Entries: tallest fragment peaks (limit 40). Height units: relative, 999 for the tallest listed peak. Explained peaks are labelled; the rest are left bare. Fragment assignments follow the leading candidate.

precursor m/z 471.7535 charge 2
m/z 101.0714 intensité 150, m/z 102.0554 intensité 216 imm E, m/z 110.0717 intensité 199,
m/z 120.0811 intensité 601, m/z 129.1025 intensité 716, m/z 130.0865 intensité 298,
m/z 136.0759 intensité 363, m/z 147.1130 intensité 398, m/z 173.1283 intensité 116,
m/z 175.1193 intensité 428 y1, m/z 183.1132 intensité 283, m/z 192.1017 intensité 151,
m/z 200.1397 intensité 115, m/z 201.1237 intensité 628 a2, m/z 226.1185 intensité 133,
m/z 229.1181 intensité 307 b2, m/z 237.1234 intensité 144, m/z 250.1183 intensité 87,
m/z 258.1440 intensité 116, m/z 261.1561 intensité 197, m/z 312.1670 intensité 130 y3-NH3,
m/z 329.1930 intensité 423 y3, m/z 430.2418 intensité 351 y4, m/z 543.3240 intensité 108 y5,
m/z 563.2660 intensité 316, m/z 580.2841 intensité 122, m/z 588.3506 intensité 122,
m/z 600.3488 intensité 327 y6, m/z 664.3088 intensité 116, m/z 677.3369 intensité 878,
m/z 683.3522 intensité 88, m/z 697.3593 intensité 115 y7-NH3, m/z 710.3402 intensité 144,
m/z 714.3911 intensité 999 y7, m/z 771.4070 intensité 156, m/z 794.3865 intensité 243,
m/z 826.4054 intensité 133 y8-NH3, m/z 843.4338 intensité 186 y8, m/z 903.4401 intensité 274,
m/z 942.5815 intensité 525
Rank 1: VENGLTPGR [high]
Mods: none; Molecular formula: C39H67N13O14; Theoretical neutral mass: 941.4930 Da; Precursor mass error: -0.6 ppm; Matched intensity: 38%; Bonds covered: 7 of 8; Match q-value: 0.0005

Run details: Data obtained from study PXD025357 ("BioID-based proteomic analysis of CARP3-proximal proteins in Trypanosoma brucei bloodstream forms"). In terms of species, the sample is from Trypanosoma brucei. Conditions of this sample: material: cells; time: bloodstream form. The peptides come from proteins digested with trypsin. Spectra from Q Exactive. These are deconvoluted peaks, so an ion of higher charge, the precursor included, can appear at its 1+ m/z.